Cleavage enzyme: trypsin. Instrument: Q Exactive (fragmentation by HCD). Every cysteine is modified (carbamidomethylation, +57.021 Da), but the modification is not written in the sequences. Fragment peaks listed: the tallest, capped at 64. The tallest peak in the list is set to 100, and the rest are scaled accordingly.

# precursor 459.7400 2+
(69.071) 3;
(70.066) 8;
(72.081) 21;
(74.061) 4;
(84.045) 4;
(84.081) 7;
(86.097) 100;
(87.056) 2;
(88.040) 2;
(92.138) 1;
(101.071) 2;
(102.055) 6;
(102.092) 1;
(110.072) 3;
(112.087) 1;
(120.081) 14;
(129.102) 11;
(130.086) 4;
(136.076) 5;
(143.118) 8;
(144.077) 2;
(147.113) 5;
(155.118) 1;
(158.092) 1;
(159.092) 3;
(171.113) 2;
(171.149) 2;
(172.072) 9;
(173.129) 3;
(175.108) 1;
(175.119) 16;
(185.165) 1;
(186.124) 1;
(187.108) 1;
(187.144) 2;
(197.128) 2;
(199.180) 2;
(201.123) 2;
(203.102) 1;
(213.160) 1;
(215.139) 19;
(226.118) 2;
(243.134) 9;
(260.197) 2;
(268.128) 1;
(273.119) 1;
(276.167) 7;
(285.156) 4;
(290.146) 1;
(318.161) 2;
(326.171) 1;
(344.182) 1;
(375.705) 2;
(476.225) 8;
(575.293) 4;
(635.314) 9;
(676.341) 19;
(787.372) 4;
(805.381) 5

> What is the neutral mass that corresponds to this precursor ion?
It comes to 917.465 Da, via (m/z − 1.00728) × 2.

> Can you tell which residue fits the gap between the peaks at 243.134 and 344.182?
The step is 101.048; threonine (T) has residue mass 101.048 and matches it.

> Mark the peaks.
- 175.12: y1
- 290.15: y2
- 476.23: y3
- 575.29: y4
- 676.34: y5
- 805.38: y6
- 243.13: b2
- 344.18: b3
- 158.09: y1-NH3
- 273.12: y2-NH3
- 787.37: y6-H2O
- 326.17: b3-H2O
- 215.14: a2
- 173.13: int(TV-CO)
- 201.12: int(TV)
- 72.08: Imm-V
- 74.06: Imm-T
- 84.05: Imm-E-H2O
- 86.10: Imm-L/I
- 88.04: Imm-D
- 102.06: Imm-E
- 112.09: Imm-R-NH3
- 159.09: Imm-W

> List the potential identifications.
IETVWDR
Match confidence: very strong, 99%
Competing matches: none found

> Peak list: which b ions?
b2 and b3.

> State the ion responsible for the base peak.
What appears at m/z 86.097 is Imm-L/I, namely the immonium ion of leucine or isoleucine.